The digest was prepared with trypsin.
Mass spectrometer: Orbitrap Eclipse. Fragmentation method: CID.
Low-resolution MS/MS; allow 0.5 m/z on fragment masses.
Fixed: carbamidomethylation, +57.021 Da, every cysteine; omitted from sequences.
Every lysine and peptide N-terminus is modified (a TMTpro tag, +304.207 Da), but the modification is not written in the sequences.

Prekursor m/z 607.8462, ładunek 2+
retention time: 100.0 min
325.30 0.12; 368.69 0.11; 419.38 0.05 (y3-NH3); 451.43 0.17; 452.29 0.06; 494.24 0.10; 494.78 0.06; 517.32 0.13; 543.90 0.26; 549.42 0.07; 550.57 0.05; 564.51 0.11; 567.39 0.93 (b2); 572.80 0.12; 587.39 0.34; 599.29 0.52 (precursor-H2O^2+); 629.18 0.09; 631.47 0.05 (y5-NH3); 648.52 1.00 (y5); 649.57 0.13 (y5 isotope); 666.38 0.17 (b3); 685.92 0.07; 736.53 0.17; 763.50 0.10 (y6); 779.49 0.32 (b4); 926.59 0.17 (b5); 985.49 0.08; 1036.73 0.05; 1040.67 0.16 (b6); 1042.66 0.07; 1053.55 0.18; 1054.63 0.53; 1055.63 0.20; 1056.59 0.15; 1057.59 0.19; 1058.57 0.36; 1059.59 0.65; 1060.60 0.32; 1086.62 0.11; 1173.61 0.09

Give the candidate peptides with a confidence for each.
FDVLFNR
Certainty: confident
Could also be: none found